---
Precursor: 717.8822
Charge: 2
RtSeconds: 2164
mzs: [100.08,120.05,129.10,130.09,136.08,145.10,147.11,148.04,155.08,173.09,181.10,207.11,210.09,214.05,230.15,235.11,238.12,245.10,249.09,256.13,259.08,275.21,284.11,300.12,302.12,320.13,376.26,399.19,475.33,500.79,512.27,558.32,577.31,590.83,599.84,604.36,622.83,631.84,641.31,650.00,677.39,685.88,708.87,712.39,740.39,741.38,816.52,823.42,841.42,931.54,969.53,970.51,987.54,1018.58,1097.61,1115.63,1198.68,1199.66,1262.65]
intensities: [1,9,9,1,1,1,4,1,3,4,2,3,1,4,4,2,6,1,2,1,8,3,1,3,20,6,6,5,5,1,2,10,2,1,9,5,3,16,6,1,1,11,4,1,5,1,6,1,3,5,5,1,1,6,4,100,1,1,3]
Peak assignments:
* 1115.63 = y10
* 302.12 = b3-H2O
* 631.84 = y11^2
* 685.88 = precursor-CH4SO^2
* 558.32 = y10^2
* 599.84 = y11-CH4SO^2
* 129.10 = y1-H2O
* 320.13 = b3
* 1018.58 = y9
* 816.52 = y7
* 376.26 = y3
* 641.31 = internal-PSDVLE
* 475.33 = y4
* 604.36 = y5
* 399.19 = internal-PSDV
* 931.54 = y8
* 173.09 = b2
* 708.87 = precursor-H2O^2
* 147.11 = y1
* 1097.61 = y10-H2O
* 230.15 = internal-TK
* 622.83 = y11-H2O^2
* 275.21 = y2
* 155.08 = b2-H2O
* 300.12 = internal-PSD
* 512.27 = internal-PSDVL
* 249.09 = internal-TM(+15.99)
* 256.13 = b3-CH4SO
* 245.10 = internal-M(+15.99)P
* 145.10 = a2
* 130.09 = y1-NH3
* 500.79 = y9-H2O^2
Top candidate: ATM(+15.99)PSDVLEVTKK
Confidence: almost certain, 99%
Mods: oxidation on M3; Molecular formula: C61H107N15O22S; Mass error: +4.4 ppm; Backbone bonds with an ion: 10 of 12; From protein: Eukaryotic initiation factor 4A-I (EIF4A1, P60842); Organism: Homo sapiens; Residues whose order the peaks leave open: A1-T2, V7-L8

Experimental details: Source organism: Homo sapiens. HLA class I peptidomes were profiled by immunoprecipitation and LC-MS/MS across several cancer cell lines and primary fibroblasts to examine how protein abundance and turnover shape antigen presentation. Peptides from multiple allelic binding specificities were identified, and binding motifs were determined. Conditions of this sample: strain: SUP-B15; material: cells; extract: HLA class I bound peptides (immunoprecipitation); method: Q Exactive. Ion dissociation was performed by HCD.